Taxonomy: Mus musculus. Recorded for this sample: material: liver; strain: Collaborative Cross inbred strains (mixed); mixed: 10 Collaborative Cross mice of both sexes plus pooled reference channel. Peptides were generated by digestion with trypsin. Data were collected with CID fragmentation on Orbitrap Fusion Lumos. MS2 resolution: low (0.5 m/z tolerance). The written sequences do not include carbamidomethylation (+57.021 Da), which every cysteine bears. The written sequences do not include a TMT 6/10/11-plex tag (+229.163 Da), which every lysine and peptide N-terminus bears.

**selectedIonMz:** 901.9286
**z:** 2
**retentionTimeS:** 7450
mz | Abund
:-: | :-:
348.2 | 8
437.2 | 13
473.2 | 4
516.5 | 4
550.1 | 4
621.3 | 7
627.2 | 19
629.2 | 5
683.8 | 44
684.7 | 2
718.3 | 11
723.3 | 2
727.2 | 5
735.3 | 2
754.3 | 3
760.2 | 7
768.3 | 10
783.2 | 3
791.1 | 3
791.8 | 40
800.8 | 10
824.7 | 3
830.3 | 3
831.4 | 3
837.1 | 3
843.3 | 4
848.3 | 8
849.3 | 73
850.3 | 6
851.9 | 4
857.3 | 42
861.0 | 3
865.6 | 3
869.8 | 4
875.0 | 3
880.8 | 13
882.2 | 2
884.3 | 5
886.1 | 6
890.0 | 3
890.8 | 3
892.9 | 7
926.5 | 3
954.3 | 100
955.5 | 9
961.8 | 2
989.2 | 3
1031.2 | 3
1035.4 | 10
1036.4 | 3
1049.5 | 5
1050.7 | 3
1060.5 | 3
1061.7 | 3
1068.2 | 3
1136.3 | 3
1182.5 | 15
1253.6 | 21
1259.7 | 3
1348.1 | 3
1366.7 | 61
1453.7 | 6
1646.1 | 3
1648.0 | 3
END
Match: YCNTWPMAISM[Oxidation]LA - very strong, 99%
Mods: oxidation on M11
Calculated monoisotopic mass: 1801.8404 Da
Explained intensity: 52%
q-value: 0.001
Protein match: Sorbitol dehydrogenase (Sord, Q64442)
Position in protein: 300-312
Species: Mus musculus
Specificity: one end was not made by the enzyme
Identified fragments: 437.2: y4 | 550.1: y5 | 621.3: y6 | 768.3: b4 | 831.4: y8-H2O | 849.3: y8 | 850.3: y8 isotope | 892.9: prec-H2O++ | 926.5: a5 | 954.3: b5 | 955.5: b5 isotope | 1035.4: y9 | 1036.4: y9 isotope | 1182.5: b7 | 1253.6: b8 | 1366.7: b9 | 1453.7: b10